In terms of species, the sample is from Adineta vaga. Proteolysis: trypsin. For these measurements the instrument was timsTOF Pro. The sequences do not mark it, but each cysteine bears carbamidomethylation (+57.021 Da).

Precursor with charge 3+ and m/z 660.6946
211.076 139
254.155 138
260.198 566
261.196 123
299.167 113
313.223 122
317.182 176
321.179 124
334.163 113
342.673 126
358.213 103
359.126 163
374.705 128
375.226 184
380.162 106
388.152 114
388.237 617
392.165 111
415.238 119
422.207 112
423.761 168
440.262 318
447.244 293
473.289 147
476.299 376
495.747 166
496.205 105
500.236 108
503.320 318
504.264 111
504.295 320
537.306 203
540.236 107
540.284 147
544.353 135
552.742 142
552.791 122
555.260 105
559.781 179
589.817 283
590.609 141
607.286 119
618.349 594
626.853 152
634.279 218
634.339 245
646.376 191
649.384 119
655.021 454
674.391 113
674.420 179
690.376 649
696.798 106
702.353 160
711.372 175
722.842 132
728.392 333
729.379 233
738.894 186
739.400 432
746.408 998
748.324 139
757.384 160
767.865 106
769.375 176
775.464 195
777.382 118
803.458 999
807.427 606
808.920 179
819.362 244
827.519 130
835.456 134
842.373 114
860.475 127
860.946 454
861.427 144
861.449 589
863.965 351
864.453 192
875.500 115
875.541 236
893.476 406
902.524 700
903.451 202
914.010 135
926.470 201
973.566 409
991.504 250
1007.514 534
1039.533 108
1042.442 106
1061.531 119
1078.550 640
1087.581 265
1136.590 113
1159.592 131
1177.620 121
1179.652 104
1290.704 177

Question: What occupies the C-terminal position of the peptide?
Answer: Lysine, i.e. K.

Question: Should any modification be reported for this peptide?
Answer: No.

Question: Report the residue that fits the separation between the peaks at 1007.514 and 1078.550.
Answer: Measured gap 71.036 versus residue mass 71.037: a match to alanine (A).

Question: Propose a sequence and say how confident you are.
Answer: GPVLHWLVANFQDKDLK
Reliability: almost certain, 99%

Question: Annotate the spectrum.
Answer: 254.155 = b3, 260.198 = y2, 375.226 = y3, 447.244 = y7^2+, 476.299 = a5, 495.747 = y8-NH3^2+, 503.320 = y4, 504.264 = y8^2+, 504.295 = b5, 618.349 = y5, 655.021 = prec-NH3^3+, 690.376 = b6, 728.392 = y6-H2O, 729.379 = y6-NH3, 738.894 = y12^2+, 746.408 = y6, 775.464 = a7, 803.458 = b7, 807.427 = y13^2+, 860.946 = b15^2+, 861.449 = b15^2+ isotope, 863.965 = y14^2+, 893.476 = y7, 902.524 = b8, 973.566 = b9, 1007.514 = y8, 1061.531 = y9-NH3, 1078.550 = y9, 1177.620 = y10, 1290.704 = y11

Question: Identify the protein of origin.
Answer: Uncharacterized protein (EDS130_LOCUS15029, A0A814H3A8, Adineta ricciae), residues 86 to 102; number of other genes with the same peptide: 1.